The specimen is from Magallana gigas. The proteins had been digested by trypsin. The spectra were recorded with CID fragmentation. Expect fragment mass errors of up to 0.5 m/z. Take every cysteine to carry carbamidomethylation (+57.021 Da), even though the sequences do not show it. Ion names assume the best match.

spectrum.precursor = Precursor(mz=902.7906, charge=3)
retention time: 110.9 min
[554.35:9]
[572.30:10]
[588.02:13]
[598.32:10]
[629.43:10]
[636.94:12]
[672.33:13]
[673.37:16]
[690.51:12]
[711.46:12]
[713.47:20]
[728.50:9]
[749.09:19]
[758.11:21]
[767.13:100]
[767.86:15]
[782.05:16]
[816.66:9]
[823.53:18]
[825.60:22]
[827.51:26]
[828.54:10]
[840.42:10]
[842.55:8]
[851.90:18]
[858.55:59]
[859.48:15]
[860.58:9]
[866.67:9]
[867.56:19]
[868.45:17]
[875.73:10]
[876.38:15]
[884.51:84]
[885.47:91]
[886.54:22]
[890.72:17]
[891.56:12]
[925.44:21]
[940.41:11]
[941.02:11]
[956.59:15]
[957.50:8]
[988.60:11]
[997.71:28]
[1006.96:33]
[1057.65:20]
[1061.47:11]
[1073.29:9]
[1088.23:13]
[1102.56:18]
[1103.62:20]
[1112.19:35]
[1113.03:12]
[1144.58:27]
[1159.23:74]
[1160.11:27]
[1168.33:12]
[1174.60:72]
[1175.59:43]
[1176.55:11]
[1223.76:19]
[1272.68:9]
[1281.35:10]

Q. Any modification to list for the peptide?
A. The answer is no.

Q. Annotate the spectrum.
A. [(713.47, "y6"), (827.51, "y7 +N"), (956.59, "y8 +E"), (1057.65, "y9 +T"), (1144.58, "y10 +S"), (1272.68, "y11 +Q"), (767.13, "y13(2+) +PY"), (823.53, "y14(2+) +L"), (1112.19, "y19(2+)"), (1061.47, "b10"), (1174.60, "b11 +L"), (588.02, "b11(2+)"), (782.05, "b14(2+) +PYQ"), (825.60, "b15(2+) +S"), (940.41, "b17(2+) +TE"), (997.71, "b18(2+) +N"), (1102.56, "b20(2+) +PI"), (1159.23, "b21(2+) +I"), (1223.76, "b22(2+) +E"), (828.54, "y7 M+1"), (957.50, "y8 M+1"), (1175.59, "b11 M+1")]

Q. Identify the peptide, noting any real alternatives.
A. GVDLVPHEDVLPYQSTENPIIENK
Estimated confidence: 99%
Other possibilities: none

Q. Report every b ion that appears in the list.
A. b10, b11, b14, b15, b17, b18, b20, b21 and b22.

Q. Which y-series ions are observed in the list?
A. y6, y7, y8, y9, y10, y11, y13, y14 and y19.